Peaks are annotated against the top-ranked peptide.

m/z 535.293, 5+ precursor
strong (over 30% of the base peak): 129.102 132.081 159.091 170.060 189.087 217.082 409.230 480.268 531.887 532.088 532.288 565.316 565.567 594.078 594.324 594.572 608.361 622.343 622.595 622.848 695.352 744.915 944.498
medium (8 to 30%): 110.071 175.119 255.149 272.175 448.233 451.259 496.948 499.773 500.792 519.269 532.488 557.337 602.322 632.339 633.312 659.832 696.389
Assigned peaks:
| m/z | ion |
|---|---|
| 110.071 | imm H |
| 159.091 | imm W |
| 175.119 | y1 |
| 272.175 | a2 |
| 409.230 | y3 |
| 451.259 | y8++ |
| 480.268 | y4 |
| 496.948 | y13+++ |
| 500.792 | y9++ |
| 531.887 | p-NH3^5 |
| 532.088 | p-NH3^5 isotope |
| 532.288 | p-NH3^5 2nd isotope |
| 532.488 | p-NH3^5 3rd isotope |
| 557.337 | y10++ |
| 608.361 | y5 |
| 632.339 | b10-H2O++ |
| 696.389 | y12++ |
| 744.915 | y13++ |
Proposed sequence: WLDQRDKNKPFMLVVGHKAPHR
Match confidence: 90%
PTMs: none; Molecular formula: C121H190N38O29S; Monoisotopic mass: 2671.4282 Da; Intensity explained: 41%; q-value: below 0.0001; Order not shown by the fragments: W1-K9, F11-M12, V15-H17, P20-H21
Likely interfering peptide: SEADMKPLTNAAVCR (3+), giving b2 217.082, y4 448.233, y5 519.269, y6 633.312, y9 944.498

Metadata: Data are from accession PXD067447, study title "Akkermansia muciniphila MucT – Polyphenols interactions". The biological material was derived from Akkermansia muciniphila ATCC BAA-835. The sample: strain: MucT (ATCC BAA-835); material: cells; medium: basal medium; treatment: vehicle control; time: 12 h. The proteins were cleaved with trypsin. MS/MS on Orbitrap Exploris 480, fragmentation by HCD.